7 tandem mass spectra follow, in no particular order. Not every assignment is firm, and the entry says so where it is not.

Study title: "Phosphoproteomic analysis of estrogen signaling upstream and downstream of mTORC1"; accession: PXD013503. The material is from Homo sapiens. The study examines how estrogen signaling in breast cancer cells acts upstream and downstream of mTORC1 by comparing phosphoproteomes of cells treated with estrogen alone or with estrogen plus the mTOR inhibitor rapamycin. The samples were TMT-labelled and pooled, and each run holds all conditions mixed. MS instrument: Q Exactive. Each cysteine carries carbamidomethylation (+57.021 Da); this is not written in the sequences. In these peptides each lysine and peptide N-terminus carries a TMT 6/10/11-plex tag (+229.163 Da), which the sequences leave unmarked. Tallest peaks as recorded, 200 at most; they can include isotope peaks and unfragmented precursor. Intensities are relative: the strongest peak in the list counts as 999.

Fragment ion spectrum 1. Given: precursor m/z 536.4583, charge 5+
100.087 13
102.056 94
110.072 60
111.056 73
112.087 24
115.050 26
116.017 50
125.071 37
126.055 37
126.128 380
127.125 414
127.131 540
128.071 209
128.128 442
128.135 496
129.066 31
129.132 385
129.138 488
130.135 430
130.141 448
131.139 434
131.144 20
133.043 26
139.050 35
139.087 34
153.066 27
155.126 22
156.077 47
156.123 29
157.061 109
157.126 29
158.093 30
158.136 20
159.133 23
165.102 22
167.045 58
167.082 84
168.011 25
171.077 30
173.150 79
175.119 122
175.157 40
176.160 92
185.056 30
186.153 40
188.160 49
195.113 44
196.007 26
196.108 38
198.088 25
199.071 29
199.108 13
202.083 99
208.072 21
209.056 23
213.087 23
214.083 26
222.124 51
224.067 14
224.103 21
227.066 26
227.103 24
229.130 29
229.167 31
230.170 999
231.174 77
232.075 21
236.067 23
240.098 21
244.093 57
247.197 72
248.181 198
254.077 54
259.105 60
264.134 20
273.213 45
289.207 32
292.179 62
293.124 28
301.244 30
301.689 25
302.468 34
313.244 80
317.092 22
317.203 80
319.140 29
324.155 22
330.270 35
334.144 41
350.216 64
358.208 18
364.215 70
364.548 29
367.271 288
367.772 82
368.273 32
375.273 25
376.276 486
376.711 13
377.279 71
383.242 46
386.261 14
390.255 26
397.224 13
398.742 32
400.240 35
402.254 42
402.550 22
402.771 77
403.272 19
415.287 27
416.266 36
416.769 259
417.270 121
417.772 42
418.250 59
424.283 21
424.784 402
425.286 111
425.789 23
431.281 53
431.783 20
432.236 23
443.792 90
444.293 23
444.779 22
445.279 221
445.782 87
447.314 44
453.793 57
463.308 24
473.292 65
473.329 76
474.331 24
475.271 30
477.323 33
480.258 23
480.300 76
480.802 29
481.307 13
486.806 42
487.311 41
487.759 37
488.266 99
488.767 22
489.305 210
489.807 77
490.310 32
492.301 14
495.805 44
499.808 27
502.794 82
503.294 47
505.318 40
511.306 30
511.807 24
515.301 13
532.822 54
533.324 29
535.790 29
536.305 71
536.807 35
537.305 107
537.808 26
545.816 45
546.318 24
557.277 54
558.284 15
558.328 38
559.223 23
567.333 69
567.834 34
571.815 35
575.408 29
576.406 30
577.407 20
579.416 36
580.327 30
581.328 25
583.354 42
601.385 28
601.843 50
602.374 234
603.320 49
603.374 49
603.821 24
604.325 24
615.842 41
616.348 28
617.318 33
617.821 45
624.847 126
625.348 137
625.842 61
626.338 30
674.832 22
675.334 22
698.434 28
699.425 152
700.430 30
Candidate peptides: no reliable match

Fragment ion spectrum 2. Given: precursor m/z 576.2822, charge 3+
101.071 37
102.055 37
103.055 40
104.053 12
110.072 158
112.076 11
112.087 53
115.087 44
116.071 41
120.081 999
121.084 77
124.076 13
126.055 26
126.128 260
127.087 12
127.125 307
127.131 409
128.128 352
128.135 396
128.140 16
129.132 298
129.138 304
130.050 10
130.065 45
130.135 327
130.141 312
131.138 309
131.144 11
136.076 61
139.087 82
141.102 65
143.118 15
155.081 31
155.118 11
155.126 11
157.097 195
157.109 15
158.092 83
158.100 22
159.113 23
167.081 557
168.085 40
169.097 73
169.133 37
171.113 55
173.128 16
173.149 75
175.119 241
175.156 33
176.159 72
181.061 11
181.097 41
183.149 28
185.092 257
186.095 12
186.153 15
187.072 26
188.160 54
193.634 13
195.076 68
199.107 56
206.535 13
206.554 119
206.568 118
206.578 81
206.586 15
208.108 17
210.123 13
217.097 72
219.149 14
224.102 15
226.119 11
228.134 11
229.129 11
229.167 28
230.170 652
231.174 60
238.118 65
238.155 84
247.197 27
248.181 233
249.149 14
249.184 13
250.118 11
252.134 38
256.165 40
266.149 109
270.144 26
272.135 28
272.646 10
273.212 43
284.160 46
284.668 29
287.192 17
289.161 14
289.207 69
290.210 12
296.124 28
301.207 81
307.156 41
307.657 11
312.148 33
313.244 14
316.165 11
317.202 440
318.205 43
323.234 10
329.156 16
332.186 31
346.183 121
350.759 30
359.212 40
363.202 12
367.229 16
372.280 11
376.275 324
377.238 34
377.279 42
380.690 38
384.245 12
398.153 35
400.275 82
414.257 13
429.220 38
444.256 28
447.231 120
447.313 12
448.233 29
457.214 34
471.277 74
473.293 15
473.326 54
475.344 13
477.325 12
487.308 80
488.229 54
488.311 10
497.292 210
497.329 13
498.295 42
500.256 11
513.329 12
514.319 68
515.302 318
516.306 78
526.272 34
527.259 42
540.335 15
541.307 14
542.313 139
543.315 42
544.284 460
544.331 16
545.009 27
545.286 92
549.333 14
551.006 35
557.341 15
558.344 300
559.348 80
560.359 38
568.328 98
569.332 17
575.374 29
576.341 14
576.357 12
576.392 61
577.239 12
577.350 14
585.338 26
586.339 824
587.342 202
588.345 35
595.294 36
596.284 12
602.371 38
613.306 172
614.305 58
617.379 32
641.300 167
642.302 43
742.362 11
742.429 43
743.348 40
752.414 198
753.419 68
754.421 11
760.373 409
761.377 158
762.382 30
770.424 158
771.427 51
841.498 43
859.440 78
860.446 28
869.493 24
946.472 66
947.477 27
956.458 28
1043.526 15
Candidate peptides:
1. SPTAPSVFS[+79.9663]PTGNR - near certain
Peak assignments:
| m/z | ion |
|---|---|
| 112.087 | immonium R-NH3 |
| 120.081 | immonium F |
| 121.084 | immonium F iso1 |
| 126.128 | reporter |
| 127.125 | reporter |
| 127.131 | reporter |
| 128.128 | reporter |
| 128.135 | reporter |
| 128.140 | reporter |
| 129.132 | reporter |
| 129.138 | reporter |
| 130.135 | reporter |
| 130.141 | reporter |
| 131.138 | reporter |
| 131.144 | reporter |
| 141.102 | internal-AP-CO |
| 157.097 | internal-PS-CO |
| 157.109 | y1-H2O |
| 158.092 | y1-NH3 |
| 158.100 | internal-PS-CO iso1 |
| 167.081 | internal-PS-H2O |
| 168.085 | internal-PS-H2O iso1 |
| 169.097 | internal-AP |
| 171.113 | internal-PT-CO |
| 175.119 | y1 |
| 181.097 | internal-PT-H2O |
| 185.092 | internal-PS |
| 186.095 | internal-PS iso1 |
| 199.107 | internal-PT |
| 230.170 | tag ion |
| 231.174 | tag ion iso1 |
| 252.134 | internal-PTA-H2O |
| 266.149 | internal-PSV-H2O |
| 270.144 | internal-PTA |
| 272.135 | y2-NH3 |
| 272.646 | y5++ |
| 284.160 | internal-PSV |
| 289.161 | y2 |
| 289.207 | a1 |
| 290.210 | a1 iso1 |
| 307.156 | y6-H3PO4++ |
| 307.657 | y6-H3PO4++ iso1 |
| 317.202 | b1 |
| 318.205 | b1 iso1 |
| 329.156 | y3-NH3 |
| 346.183 | y3 |
| 380.690 | y7-H3PO4++ |
| 414.257 | b2 |
| 429.220 | y4-H2O |
| 447.231 | y4 |
| 448.233 | y4 iso1 |
| 487.308 | a3 |
| 488.311 | a3 iso1 |
| 497.292 | b3-H2O |
| 498.295 | b3-H2O iso1 |
| 515.302 | b3 |
| 516.306 | b3 iso1 |
| 526.272 | y5-H2O |
| 527.259 | y5-NH3 |
| 544.284 | y5 |
| 545.286 | y5 iso1 |
| 558.344 | a4 |
| 559.348 | a4 iso1 |
| 560.359 | a4 iso2 |
| 568.328 | b4-H2O |
| 569.332 | b4-H2O iso1 |
| 586.339 | b4 |
| 587.342 | b4 iso1 |
| 588.345 | b4 iso2 |
| 613.306 | y6-H3PO4 |
| 614.305 | y6-H3PO4 iso1 |
| 742.429 | a6 |
| 752.414 | b6-H2O |
| 753.419 | b6-H2O iso1 |
| 754.421 | b6-H2O iso2 |
| 760.373 | y7-H3PO4 |
| 761.377 | y7-H3PO4 iso1 |
| 762.382 | y7-H3PO4 iso2 |
| 770.424 | b6 |
| 771.427 | b6 iso1 |
| 841.498 | a7 |
| 859.440 | y8-H3PO4 |
| 860.446 | y8-H3PO4 iso1 |
| 869.493 | b7 |
| 946.472 | y9-H3PO4 |
| 947.477 | y9-H3PO4 iso1 |
| 1043.526 | y10-H3PO4 |

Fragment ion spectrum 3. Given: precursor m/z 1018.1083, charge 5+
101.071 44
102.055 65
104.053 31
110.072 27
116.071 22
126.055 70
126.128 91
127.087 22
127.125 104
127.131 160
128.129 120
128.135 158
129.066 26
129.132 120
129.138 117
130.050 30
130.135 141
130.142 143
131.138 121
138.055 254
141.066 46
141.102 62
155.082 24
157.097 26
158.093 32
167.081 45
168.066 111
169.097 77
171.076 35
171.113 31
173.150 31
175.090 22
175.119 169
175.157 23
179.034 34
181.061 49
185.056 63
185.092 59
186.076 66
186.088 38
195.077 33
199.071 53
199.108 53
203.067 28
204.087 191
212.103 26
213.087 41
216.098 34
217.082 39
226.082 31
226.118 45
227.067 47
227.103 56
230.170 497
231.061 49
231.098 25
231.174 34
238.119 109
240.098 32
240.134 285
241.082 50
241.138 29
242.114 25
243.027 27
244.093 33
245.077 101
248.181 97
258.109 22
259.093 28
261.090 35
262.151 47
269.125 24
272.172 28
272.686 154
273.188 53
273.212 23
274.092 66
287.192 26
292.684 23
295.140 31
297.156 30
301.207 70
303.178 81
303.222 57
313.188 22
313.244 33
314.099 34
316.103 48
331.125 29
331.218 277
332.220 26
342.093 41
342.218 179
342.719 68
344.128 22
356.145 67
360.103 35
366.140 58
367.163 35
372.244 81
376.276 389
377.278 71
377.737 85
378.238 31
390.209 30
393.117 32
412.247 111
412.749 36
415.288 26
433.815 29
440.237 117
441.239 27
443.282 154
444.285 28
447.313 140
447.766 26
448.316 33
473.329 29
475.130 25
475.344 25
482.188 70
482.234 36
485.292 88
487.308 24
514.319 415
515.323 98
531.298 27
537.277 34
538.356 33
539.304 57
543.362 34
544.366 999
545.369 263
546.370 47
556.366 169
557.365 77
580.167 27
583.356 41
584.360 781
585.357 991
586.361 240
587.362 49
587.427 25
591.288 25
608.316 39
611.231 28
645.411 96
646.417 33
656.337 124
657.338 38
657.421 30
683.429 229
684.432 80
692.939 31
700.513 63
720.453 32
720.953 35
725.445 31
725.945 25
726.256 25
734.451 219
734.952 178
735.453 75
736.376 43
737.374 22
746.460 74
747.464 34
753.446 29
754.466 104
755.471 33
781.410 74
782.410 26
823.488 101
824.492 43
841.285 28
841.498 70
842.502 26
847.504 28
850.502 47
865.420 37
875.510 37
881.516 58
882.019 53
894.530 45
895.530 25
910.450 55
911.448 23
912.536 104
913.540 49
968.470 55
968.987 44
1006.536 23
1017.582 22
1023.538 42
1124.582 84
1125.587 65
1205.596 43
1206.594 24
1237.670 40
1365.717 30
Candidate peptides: unidentified

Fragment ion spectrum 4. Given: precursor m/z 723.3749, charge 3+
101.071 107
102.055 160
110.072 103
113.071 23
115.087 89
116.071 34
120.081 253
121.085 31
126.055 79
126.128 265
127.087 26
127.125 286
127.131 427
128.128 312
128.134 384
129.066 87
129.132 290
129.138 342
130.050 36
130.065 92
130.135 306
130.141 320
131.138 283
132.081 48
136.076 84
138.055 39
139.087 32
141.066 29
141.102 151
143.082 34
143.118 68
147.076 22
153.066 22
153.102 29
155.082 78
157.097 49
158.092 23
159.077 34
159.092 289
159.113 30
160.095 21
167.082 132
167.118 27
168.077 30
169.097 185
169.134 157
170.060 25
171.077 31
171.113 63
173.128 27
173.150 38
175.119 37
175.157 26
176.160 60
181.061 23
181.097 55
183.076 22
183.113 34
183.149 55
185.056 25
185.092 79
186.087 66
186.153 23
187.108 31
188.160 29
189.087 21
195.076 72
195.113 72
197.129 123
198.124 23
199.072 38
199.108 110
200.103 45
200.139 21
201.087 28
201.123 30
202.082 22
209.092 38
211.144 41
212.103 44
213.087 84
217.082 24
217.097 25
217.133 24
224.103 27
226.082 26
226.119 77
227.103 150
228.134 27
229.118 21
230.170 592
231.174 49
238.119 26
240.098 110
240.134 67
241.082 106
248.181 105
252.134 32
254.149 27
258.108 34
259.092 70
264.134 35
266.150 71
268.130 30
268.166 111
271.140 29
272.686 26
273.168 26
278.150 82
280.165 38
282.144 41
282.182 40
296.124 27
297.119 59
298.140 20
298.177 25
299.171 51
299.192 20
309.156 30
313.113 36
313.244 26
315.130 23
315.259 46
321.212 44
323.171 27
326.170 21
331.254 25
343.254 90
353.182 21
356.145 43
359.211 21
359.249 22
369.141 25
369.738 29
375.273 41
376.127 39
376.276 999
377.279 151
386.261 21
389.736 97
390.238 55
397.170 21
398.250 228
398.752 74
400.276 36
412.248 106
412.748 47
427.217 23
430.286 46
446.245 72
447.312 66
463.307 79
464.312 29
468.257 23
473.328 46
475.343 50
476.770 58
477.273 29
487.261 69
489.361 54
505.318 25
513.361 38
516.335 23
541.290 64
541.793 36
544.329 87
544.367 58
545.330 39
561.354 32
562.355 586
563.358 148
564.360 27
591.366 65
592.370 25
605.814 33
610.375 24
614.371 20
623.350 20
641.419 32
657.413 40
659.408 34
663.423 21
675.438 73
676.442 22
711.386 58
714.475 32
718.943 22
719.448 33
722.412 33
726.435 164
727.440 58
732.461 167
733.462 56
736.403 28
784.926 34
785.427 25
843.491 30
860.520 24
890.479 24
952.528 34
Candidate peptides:
1. ISNLS[+79.9663]PEEEQGLWK - near certain
Peak assignments:
| m/z | ion |
|---|---|
| 101.071 | immonium Q |
| 102.055 | immonium E |
| 126.128 | reporter |
| 127.125 | reporter |
| 127.131 | reporter |
| 128.128 | reporter |
| 128.134 | reporter |
| 129.132 | reporter |
| 129.138 | reporter |
| 130.135 | reporter |
| 130.141 | reporter |
| 131.138 | reporter |
| 159.092 | immonium W |
| 160.095 | immonium W iso1 |
| 230.170 | tag ion |
| 231.174 | tag ion iso1 |
| 273.168 | y2-NH3++ |
| 297.119 | internal-EQG-H2O |
| 299.171 | internal-QGL |
| 315.130 | internal-EQG |
| 315.259 | a1 |
| 343.254 | b1 |
| 356.145 | internal-PEE |
| 359.249 | y1-NH3 |
| 376.276 | y1 |
| 377.279 | y1 iso1 |
| 430.286 | b2 |
| 516.335 | a3 |
| 544.329 | b3 |
| 545.330 | b3 iso1 |
| 562.355 | y2 |
| 563.358 | y2 iso1 |
| 564.360 | y2 iso2 |
| 657.413 | b4 |
| 675.438 | y3 |
| 676.442 | y3 iso1 |
| 726.435 | b5-H3PO4 |
| 727.440 | b5-H3PO4 iso1 |
| 732.461 | y4 |
| 733.462 | y4 iso1 |
| 843.491 | y5-NH3 |
| 860.520 | y5 |
| 952.528 | b7-H3PO4 |

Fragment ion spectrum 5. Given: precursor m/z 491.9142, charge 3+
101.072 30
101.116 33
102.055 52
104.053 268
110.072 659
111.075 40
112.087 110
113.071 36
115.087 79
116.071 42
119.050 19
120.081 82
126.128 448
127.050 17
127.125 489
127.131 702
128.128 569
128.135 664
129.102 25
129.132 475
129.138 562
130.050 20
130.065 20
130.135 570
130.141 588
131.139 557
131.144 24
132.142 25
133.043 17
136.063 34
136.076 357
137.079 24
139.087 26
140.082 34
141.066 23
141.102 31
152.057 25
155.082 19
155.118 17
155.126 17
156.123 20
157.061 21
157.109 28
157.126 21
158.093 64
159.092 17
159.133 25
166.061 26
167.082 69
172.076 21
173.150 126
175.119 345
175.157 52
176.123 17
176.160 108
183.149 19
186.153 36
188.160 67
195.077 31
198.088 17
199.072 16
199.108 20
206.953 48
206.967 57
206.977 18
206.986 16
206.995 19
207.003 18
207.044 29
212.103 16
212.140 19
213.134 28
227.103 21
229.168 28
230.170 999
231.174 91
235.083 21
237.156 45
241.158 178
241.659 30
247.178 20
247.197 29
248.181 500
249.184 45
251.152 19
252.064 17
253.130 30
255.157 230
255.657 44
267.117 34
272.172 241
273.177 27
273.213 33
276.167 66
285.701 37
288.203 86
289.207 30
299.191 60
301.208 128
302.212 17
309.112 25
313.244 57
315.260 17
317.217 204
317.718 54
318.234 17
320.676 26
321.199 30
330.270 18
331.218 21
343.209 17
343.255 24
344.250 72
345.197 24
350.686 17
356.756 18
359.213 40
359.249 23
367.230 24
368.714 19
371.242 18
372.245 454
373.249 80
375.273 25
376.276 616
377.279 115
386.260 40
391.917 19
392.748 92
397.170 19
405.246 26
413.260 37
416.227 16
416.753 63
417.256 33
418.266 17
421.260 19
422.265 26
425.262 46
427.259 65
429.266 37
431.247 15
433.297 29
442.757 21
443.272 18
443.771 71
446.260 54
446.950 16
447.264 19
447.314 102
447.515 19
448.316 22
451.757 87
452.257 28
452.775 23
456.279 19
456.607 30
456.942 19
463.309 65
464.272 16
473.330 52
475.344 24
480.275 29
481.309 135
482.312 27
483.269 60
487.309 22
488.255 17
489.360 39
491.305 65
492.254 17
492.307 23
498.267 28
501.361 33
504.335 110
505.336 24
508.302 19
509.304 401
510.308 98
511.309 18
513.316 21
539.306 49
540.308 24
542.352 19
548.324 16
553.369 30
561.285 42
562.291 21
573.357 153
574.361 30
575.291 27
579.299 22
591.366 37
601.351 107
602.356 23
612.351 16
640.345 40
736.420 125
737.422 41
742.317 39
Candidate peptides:
1. AAHMYS[+79.9663]GAK - very likely
Peak assignments:
| m/z | ion |
|---|---|
| 104.053 | immonium M |
| 110.072 | immonium H |
| 111.075 | immonium H iso1 |
| 126.128 | reporter |
| 127.125 | reporter |
| 127.131 | reporter |
| 128.128 | reporter |
| 128.135 | reporter |
| 129.132 | reporter |
| 129.138 | reporter |
| 130.135 | reporter |
| 130.141 | reporter |
| 131.139 | reporter |
| 131.144 | reporter |
| 132.142 | reporter iso1 |
| 136.076 | immonium Y |
| 137.079 | immonium Y iso1 |
| 230.170 | tag ion |
| 231.174 | tag ion iso1 |
| 255.157 | b3++ |
| 255.657 | b3++ iso1 |
| 273.213 | a1 |
| 301.208 | b1 |
| 302.212 | b1 iso1 |
| 320.676 | b4++ |
| 344.250 | a2 |
| 359.249 | y1-NH3 |
| 368.714 | y5-H3PO4++ |
| 372.245 | b2 |
| 373.249 | b2 iso1 |
| 376.276 | y1 |
| 377.279 | y1 iso1 |
| 447.314 | y2 |
| 448.316 | y2 iso1 |
| 481.309 | a3 |
| 482.312 | a3 iso1 |
| 487.309 | y3-NH3 |
| 504.335 | y3 |
| 505.336 | y3 iso1 |
| 509.304 | b3 |
| 510.308 | b3 iso1 |
| 511.309 | b3 iso2 |
| 573.357 | y4-H3PO4 |
| 574.361 | y4-H3PO4 iso1 |
| 612.351 | a4 |
| 640.345 | b4 |
| 736.420 | y5-H3PO4 |
| 737.422 | y5-H3PO4 iso1 |

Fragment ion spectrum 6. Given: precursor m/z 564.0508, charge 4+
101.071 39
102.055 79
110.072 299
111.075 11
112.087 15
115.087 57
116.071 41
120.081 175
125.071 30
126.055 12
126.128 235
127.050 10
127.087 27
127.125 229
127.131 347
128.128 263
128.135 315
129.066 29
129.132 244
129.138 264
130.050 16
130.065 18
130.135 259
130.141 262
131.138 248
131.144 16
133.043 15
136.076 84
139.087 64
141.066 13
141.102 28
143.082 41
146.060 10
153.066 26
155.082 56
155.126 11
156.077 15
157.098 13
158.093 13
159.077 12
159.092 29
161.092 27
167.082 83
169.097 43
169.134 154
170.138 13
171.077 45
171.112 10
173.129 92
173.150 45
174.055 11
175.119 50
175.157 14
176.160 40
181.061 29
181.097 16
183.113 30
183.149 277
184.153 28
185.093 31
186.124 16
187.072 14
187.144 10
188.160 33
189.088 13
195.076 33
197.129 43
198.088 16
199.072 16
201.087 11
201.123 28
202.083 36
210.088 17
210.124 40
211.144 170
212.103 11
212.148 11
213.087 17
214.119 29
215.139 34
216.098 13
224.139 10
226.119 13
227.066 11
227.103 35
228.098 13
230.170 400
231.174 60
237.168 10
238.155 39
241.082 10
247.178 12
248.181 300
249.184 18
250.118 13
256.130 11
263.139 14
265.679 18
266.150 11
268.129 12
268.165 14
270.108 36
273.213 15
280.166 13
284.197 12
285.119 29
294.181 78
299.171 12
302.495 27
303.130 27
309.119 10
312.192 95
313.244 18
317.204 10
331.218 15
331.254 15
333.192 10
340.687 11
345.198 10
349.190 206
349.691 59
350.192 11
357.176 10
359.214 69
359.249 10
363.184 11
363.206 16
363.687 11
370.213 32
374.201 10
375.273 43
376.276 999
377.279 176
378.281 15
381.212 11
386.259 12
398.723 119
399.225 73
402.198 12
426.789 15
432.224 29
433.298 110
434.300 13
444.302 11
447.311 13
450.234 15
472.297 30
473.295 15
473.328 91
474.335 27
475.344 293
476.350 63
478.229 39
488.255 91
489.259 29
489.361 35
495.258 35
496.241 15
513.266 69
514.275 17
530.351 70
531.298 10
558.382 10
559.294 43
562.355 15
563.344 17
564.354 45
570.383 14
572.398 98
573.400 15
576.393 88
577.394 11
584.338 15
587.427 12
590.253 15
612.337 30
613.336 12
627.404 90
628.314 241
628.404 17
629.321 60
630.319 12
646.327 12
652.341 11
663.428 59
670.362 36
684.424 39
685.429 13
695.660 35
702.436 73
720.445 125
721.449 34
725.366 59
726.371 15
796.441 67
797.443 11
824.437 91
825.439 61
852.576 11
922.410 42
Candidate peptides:
1. EEAS[+79.9663]PVPLTSNVGSTVK - near certain
Peak assignments:
| m/z | ion |
|---|---|
| 102.055 | immonium E |
| 126.128 | reporter |
| 127.125 | reporter |
| 127.131 | reporter |
| 128.128 | reporter |
| 128.135 | reporter |
| 129.132 | reporter |
| 129.138 | reporter |
| 130.135 | reporter |
| 130.141 | reporter |
| 131.138 | reporter |
| 131.144 | reporter |
| 230.170 | tag ion |
| 231.174 | tag ion iso1 |
| 285.119 | internal-TSN-H2O |
| 294.181 | internal-PVP |
| 303.130 | internal-TSN |
| 312.192 | internal-PLT |
| 331.218 | a1 |
| 359.214 | b1 |
| 359.249 | y1-NH3 |
| 376.276 | y1 |
| 377.279 | y1 iso1 |
| 378.281 | y1 iso2 |
| 399.225 | internal-PLTS |
| 402.198 | internal-TSNV |
| 475.344 | y2 |
| 476.350 | y2 iso1 |
| 488.255 | b2 |
| 489.259 | b2 iso1 |
| 513.266 | internal-PLTSN |
| 514.275 | internal-PLTSN iso1 |
| 531.298 | a3 |
| 558.382 | y3-H2O |
| 559.294 | b3 |
| 576.393 | y3 |
| 577.394 | y3 iso1 |
| 612.337 | internal-PLTSNV |
| 613.336 | internal-PLTSNV iso1 |
| 628.314 | b4-H3PO4 |
| 629.321 | b4-H3PO4 iso1 |
| 630.319 | b4-H3PO4 iso2 |
| 663.428 | y4 |
| 702.436 | y5-H2O |
| 720.445 | y5 |
| 721.449 | y5 iso1 |
| 725.366 | b5-H3PO4 |
| 726.371 | b5-H3PO4 iso1 |
| 824.437 | b6-H3PO4 |
| 825.439 | b6-H3PO4 iso1 |
| 922.410 | b6 |

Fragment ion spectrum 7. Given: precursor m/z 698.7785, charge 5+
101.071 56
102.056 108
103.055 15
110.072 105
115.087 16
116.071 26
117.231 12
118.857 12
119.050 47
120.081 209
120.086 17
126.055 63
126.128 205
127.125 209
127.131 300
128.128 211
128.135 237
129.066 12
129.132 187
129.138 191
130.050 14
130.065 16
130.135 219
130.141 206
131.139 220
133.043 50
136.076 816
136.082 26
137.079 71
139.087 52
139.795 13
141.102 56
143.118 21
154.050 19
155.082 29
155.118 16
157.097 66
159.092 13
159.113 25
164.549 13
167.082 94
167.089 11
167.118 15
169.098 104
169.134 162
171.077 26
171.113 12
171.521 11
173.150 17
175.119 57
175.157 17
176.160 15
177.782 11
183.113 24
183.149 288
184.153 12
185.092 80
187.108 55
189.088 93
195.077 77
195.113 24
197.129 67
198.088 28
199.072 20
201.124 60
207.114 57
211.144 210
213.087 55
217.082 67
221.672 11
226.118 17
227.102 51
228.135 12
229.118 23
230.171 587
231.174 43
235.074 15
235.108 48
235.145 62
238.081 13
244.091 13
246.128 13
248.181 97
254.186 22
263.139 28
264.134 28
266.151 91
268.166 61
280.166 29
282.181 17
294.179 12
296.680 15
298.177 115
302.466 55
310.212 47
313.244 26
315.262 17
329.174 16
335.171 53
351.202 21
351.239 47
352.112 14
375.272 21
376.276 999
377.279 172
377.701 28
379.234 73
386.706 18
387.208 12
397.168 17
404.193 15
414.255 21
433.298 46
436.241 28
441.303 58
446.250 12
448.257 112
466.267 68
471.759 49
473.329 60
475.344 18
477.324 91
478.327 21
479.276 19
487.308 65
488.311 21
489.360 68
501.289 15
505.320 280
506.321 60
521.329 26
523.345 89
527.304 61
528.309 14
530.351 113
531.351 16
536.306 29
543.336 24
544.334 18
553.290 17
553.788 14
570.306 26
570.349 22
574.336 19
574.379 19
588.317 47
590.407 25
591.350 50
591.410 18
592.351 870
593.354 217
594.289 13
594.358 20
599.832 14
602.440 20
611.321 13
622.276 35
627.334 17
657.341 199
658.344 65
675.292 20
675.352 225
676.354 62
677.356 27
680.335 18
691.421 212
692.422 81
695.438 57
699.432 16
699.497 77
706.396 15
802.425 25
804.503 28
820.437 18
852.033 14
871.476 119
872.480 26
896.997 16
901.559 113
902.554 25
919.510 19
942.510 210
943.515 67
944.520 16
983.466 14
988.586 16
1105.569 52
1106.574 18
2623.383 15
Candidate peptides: no peptide assigned